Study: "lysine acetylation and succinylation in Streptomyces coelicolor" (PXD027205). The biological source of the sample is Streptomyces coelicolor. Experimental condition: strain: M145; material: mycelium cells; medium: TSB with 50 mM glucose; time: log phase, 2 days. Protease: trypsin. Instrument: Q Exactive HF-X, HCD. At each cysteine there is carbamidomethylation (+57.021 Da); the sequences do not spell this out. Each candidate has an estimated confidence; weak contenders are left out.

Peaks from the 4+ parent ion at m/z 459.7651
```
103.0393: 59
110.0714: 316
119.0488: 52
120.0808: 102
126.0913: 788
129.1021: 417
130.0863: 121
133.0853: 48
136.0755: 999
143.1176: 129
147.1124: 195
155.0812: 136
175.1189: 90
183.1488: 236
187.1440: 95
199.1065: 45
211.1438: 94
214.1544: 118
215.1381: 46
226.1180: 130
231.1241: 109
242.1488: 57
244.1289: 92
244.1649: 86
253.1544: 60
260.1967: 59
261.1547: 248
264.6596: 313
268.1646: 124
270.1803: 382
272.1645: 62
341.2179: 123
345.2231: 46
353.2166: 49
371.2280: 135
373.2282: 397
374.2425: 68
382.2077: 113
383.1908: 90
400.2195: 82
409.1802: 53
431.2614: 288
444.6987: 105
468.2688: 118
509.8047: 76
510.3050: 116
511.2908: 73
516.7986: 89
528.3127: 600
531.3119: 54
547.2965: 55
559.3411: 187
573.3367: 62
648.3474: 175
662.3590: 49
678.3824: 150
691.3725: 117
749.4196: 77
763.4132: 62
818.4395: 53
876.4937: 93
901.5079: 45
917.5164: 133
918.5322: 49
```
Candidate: VK(ac)TLADKHPLYPGLNK
Reliability: 99%
Modified residues: acetylation on K2; Mass error: +0.4 ppm; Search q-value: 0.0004; Protein's organism: Streptomyces coelicolor; Measured neutral mass: 1835.031 Da
Identified fragments: {"immonium H": 110.07, "immonium K(ac)-NH3": 126.09, "y1-H2O": 129.10, "y1-NH3": 130.09, "immonium Y": 136.08, "immonium K(ac)": 143.12, "y1": 147.11, "int(PG)": 155.08, "int(PL-CO)": 183.15, "int(TL-CO)": 187.14, "int(PL)": 211.14, "int(TL)": 215.14, "y2-NH3": 244.13, "b2-NH3": 253.15, "y2": 261.15, "y5^2": 264.66, "int(PGL)": 268.16, "b2": 270.18, "b3-H2O": 353.22, "b3": 371.23, "y3": 374.24, "int(PGLN)": 382.21, "y4": 431.26, "b8^2": 468.27, "y5-NH3": 511.29, "b9^2": 516.80, "y5": 528.31, "b10^2": 573.34, "y6": 691.37, "y8": 901.51, "b8-H2O": 917.52}